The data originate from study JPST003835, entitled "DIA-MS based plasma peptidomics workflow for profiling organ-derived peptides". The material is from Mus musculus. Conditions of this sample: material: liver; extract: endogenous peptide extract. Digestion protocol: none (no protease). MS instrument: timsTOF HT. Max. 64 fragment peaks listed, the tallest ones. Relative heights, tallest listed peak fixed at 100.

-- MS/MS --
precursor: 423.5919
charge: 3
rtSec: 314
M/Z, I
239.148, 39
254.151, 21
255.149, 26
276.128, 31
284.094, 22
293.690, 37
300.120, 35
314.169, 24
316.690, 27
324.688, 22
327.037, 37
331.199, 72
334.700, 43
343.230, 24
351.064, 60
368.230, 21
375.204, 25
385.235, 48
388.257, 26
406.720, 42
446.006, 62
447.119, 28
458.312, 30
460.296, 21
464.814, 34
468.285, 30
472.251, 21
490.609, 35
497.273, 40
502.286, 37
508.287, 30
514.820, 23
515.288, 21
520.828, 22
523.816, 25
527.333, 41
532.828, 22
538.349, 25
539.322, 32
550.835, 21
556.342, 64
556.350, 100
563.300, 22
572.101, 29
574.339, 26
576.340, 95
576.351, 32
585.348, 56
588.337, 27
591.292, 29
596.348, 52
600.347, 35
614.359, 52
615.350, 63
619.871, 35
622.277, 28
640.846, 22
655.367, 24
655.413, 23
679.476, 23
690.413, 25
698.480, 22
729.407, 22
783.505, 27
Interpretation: VEEKKVPKPKS (99%)
Molecular formula: C57H101N15O17
Calculated monoisotopic mass: 1267.7500 Da
Precursor mass error: +3.1 ppm
Share of listed intensity explained: 23%
Precursor neutral mass: 1267.754 Da
Order not fixed by the main ion series: E3-K4, P7-K8, P9-S11
Fragment ions:
314.17 y3-NH3
331.20 y3
520.83 y9^2+
539.32 y5-NH3
556.34 y5
576.34 y10-H2O^2+
585.35 y10^2+
596.35 b5-H2O
614.36 b5
655.41 y6
783.51 y7